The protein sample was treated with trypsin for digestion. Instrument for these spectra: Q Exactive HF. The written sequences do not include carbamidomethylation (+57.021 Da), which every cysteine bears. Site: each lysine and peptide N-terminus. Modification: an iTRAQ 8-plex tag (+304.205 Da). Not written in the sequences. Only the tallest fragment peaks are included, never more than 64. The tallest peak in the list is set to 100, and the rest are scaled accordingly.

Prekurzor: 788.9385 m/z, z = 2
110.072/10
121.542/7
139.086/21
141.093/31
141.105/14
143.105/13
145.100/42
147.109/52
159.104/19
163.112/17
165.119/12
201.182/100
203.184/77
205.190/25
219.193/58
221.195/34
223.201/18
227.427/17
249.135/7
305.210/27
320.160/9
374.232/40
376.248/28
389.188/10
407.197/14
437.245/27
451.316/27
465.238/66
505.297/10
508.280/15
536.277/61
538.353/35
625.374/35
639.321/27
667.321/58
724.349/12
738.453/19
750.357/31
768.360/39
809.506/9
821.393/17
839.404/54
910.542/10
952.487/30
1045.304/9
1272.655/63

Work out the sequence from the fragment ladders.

The neutral mass of the precursor (m/z 788.9385, 2+) is 1575.862 Da.

y ladder, read from the C-terminal end, beginning with water plus a proton (19.018):
y1 451.316: +432.298 = K(+304.21)
y2 538.353: +87.037 = S
y3 625.374: +87.021 = S
y4 738.453: +113.079 = L/I
y5 809.506: +71.053 = A
y6 910.542: +101.036 = T
Gap from the last y ion to MH+: 666.33 = a gap, left open

b ladder, read from the N-terminal end, beginning with a proton (1.007):
b1 465.238: +464.231 = C(+57.02) with the terminal +304.21
b2 536.277: +71.039 = A
b3 667.321: +131.044 = M
b4 768.360: +101.039 = T
b5 839.404: +71.044 = A
b6 952.487: +113.083 = L/I
From: last b ion; to: whole peptide (MH+ - H2O); difference: 606.37 = a gap, left open

The peptide in the match is CAMTALSSK, at 1575.857 Da by calculation. The masses do not tell L from I, so that choice is not read from the ladders.

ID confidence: very strong
Annotated peaks: tag ion (305.210); a1 (437.245); y1 (451.316); b1 (465.238); a2 (508.280); b2 (536.277); y2 (538.353); y3 (625.374); a3 (639.321); b3 (667.321); y4 (738.453); b4-H2O (750.357); b4 (768.360); y5 (809.506); b5-H2O (821.393); b5 (839.404); y6 (910.542); b6 (952.487)